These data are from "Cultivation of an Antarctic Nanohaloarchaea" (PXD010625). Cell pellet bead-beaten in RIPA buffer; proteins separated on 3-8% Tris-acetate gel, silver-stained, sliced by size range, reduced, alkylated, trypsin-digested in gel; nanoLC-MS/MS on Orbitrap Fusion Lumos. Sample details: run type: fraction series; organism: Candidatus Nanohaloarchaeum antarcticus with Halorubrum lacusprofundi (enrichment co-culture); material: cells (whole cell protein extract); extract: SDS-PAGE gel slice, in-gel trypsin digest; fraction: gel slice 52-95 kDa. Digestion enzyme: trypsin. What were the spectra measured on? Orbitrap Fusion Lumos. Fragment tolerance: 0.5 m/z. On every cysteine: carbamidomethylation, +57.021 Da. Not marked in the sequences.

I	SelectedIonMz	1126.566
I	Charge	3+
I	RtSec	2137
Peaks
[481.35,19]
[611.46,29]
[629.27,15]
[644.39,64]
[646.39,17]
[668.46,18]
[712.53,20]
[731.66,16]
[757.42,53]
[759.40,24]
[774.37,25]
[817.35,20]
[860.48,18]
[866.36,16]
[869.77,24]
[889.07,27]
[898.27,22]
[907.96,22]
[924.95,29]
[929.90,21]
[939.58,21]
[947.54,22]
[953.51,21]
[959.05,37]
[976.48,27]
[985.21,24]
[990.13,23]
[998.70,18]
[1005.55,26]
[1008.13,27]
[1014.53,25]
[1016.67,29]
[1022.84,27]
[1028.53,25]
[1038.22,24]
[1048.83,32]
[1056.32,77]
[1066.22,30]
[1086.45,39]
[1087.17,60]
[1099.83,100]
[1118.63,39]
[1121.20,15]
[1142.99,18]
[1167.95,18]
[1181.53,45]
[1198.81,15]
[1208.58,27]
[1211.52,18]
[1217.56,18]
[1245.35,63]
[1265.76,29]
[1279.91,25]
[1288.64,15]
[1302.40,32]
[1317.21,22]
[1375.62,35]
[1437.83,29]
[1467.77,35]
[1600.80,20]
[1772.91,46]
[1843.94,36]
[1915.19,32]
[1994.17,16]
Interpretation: ISNAGSVFLGAYSPVAAGDYATGTNHVLPTNGGAK
Certainty: good
Calculated monoisotopic mass: 3376.6688 Da | Share of listed intensity explained: 37% | Bonds covered: 13 of 34 | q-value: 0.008 | Measured neutral mass: 3376.676 Da | Residues whose order the peaks leave open: I1-V7, F8-L9, G10-A11, P14-A16, G18-D19, A21-T22, T24-V27, P29-K35
Assignments: 644.39 y7, 757.42 y8, 1208.58 y12, 1265.76 y13, 1437.83 y15, 1600.80 y16, 1772.91 y18, 1843.94 y19, 1056.32 y22 2+, 1099.83 y23 2+, 1181.53 y24 2+, 1245.35 y26 2+, 1375.62 y28 2+, 629.27 b7, 976.48 y10-NH3, 759.40 b8-NH3